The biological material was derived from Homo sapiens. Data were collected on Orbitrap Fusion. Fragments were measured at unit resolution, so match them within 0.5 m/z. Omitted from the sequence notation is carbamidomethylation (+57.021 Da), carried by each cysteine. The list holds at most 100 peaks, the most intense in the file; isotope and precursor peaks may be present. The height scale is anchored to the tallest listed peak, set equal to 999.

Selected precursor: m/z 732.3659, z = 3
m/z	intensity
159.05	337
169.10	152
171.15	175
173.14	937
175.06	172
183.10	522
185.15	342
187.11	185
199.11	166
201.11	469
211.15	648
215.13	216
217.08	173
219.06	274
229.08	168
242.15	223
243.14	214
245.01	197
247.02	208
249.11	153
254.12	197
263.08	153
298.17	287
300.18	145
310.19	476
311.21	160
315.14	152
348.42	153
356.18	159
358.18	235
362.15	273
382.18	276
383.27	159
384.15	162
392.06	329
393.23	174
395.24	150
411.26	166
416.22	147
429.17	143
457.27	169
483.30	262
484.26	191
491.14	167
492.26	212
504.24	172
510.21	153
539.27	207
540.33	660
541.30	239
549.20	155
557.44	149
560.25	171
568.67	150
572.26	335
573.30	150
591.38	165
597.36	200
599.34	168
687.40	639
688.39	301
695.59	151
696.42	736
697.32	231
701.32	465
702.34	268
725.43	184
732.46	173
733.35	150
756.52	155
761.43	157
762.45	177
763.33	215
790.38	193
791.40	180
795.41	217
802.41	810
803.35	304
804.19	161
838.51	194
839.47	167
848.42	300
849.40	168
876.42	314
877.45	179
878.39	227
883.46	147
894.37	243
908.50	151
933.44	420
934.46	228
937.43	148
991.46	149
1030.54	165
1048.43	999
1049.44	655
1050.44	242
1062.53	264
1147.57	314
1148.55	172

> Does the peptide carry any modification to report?
Yes, the peptide carries a heavy SILAC label on K20.

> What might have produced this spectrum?
SLPIVFDEFVDMDFGTGAVK[Label:13C(6)15N(2)]
Match confidence: firm
Not ruled out: n/a

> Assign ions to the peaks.
y10 1048.43, a2 173.14, y8 802.41, y6 540.33, y10 isotope 1049.44, y7 687.40, b2-18 183.10, b2 201.11, y9 933.44, y11 or b10 1147.57, y8 isotope 803.35, y7 isotope 688.39, b3 298.17, y4 382.18, y5 483.30, y6 isotope 541.30, y9 isotope 934.46, b5-18 492.26, y2 254.12, b4 411.26, b9-18 1030.54, b5 510.21, b8-18 883.46

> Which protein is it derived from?
Valine--tRNA ligase (VARS1, P26640), residues 572 to 591.

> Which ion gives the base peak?
m/z 1048.43: y10, the last 10 residues (DMDFGTGAVK), charge 1+.